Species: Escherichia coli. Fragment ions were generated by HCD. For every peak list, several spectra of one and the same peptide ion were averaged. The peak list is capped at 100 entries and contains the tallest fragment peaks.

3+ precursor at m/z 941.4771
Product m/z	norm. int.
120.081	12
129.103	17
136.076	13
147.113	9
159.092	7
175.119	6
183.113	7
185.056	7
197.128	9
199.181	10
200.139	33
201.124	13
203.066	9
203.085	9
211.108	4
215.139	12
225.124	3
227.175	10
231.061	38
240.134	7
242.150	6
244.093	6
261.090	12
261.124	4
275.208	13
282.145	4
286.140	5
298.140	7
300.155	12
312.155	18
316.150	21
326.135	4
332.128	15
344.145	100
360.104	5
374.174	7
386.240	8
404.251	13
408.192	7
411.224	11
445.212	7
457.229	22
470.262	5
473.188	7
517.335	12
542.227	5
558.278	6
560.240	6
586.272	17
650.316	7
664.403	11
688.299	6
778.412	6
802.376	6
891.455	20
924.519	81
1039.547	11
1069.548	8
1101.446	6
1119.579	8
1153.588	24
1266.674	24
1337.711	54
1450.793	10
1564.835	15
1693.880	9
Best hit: DDLLEVAMELENIALNDPYFIEKK (0.99)
Mods: none | Intensity explained: 75% | Bonds covered: 18 of 23 | Protein: Citrate synthase (gltA, P0ABH7) | Position in protein: 334-357 | Order not fixed by the main ion series: A7-L10, P18-Y19
Annotated peaks: imm. F = 120.08 | y_1-H2O = 129.10 | imm. Y = 136.08 | y_1 = 147.11 | internal LL-CO = 199.18 | a_2 = 203.07 | internal AM = 203.09 | internal LL = 227.18 | b_2 = 231.06 | internal EN = 244.09 | internal ME = 261.09 | internal PY = 261.12 | y_2 = 275.21 | internal EVA-H2O = 282.15 | internal EVA = 300.16 | a_3 = 316.15 | b_3-H2O = 326.14 | internal AME = 332.13 | b_3 = 344.15 | internal MEL = 374.17 | y_3-H2O = 386.24 | y_3 = 404.25 | internal PYF = 408.19 | internal AMEL = 445.21 | b_4 = 457.23 | internal LENI = 470.26 | y_4 = 517.34 | a_5 = 558.28 | b_5 = 586.27 | internal PYFIE = 650.32 | y_5 = 664.40 | internal PYFIEK = 778.41 | y_7 = 924.52 | y_8 = 1039.55 | y_18 2+ = 1069.55 | y_9 = 1153.59 | y_10 = 1266.67 | y_11 = 1337.71 | y_12 = 1450.79 | y_13 = 1564.84 | y_14 = 1693.88